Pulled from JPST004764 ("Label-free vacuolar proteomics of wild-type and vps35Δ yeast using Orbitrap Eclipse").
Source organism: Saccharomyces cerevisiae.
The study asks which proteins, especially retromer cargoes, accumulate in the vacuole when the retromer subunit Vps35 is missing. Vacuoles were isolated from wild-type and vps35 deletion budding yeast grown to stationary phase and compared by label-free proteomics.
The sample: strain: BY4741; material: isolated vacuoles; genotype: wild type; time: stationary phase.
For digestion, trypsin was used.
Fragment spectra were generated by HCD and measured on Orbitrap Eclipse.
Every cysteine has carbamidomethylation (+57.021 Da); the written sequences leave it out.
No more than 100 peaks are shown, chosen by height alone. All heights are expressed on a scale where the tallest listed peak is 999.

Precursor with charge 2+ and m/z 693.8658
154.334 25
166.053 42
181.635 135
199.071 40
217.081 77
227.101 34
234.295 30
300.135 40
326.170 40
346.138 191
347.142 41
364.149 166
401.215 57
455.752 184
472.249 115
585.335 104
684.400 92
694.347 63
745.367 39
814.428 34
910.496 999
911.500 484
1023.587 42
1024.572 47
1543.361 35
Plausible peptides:
  ESFLPEVIAPER (0.99)
Elemental formula: C63H99N15O20; Calculated monoisotopic mass: 1385.7191 Da; Matched intensity: 84%; Bonds covered: 7 of 11; Protein: Protein transport protein SEC61 (SEC61, P32915); Residues: 14-25; Protein's organism: Saccharomyces cerevisiae; Measured neutral mass: 1385.717 Da; Order taken from the database: E1-S2, P5-E6, P10-R12
Assignments: 199.071: b2-H2O, 217.081: b2, 227.101: int. PE, 326.170: int. PEV, 346.138: b3-H2O, 347.142: b3-H2O iso1, 364.149: b3, 401.215: y3, 455.752: y8++, 472.249: y4, 585.335: y5, 684.400: y6, 910.496: y8, 911.500: y8 iso1, 1023.587: y9